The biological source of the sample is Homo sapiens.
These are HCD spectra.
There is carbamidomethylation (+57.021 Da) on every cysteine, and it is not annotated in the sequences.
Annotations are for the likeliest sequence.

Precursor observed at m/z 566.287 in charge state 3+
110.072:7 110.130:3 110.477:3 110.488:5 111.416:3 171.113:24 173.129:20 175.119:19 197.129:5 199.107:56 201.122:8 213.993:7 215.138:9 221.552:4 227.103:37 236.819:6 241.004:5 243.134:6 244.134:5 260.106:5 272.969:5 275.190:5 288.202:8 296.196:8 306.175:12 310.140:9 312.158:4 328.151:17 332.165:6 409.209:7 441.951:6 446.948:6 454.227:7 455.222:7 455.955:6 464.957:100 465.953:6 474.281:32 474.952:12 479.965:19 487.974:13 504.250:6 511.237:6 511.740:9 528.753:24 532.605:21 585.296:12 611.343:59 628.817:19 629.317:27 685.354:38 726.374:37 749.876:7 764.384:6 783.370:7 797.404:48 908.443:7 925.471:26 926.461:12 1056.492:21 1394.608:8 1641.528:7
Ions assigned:
* 175.119 = y(1)
* 288.202 = y(2)
* 474.281 = y(3)
* 611.343 = y(4)
* 306.175 = y(4)²⁺
* 726.374 = y(5)
* 797.404 = y(6)
* 925.471 = y(7)
* 1056.492 = y(8)
* 528.753 = y(8)²⁺
* 585.296 = y(9)²⁺
* 628.817 = y(10)²⁺
* 685.354 = y(11)²⁺
* 749.876 = y(12)²⁺
* 532.605 = y(13)³⁺
* 199.107 = b(2)
* 328.151 = b(3)
* 908.443 = y(7)-NH3
* 454.227 = y(7)-H2O²⁺
* 310.140 = b(3)-H2O
* 171.113 = a(2)
* 173.129 = internal-LS-CO
* 201.122 = internal-LS
* 215.138 = internal-EL-CO
* 227.103 = internal-PE
* 243.134 = internal-EL
* 260.106 = internal-MQ
* 332.165 = internal-SLM
* 110.072 = imm H
* 629.317 = y(10)²⁺ M+1
Possible identities:
* TPELSLMQADHWLR	99%
Formula: C75H117N21O22S
Calculated mass: 1695.8403 Da
Cleavages seen: 13 of 13
Protein's organism: Homo sapiens
Residues whose order the peaks leave open: none